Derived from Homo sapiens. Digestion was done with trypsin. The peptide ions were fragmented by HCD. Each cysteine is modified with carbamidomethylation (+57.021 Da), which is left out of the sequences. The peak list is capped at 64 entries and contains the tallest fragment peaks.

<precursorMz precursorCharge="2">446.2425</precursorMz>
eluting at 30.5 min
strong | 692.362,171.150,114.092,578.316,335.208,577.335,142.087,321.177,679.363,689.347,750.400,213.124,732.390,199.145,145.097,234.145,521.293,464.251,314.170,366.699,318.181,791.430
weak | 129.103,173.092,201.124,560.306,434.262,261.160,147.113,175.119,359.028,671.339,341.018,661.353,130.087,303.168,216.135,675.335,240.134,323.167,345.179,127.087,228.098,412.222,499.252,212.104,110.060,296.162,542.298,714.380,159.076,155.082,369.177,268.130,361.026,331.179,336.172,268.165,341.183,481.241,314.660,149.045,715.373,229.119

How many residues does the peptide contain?
9 amino acid residues.

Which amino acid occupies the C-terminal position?
K = lysine.

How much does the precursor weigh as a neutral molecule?
It comes to 890.470 Da, via (m/z − 1.00728) × 2.

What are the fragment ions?
147.113 (y1 +K), 234.145 (y2 +S), 321.177 (y3 +S), 434.262 (y4 +L), 521.293 (y5 +S), 578.316 (y6 +G), 679.363 (y7 +T), 750.400 (y8 +A), 142.087 (b1 +[Acetyl]-V), 213.124 (b2 +A), 314.170 (b3 +T), 129.103 (y1-H2O), 130.087 (y1-NH3), 216.135 (y2-H2O), 303.168 (y3-H2O), 560.306 (y6-H2O), 661.353 (y7-H2O), 331.179 (y7-H2O^2+), 732.390 (y8-H2O), 366.699 (y8-H2O^2+), 296.162 (b3-H2O), 114.092 (a1), 145.097 (internal AT-CO), 155.082 (internal AT-H2O), 159.076 (internal TG), 173.092 (internal AT), 201.124 (internal SL), 345.179 (internal GSLS)

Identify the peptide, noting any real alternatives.
[Acetyl]-VATGSLSSK [firm, 99%]

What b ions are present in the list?
b1, b2 and b3.

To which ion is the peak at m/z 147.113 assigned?
Ion: y1. m/z: 147.113. Corresponds to the last residue (K), charge 1+.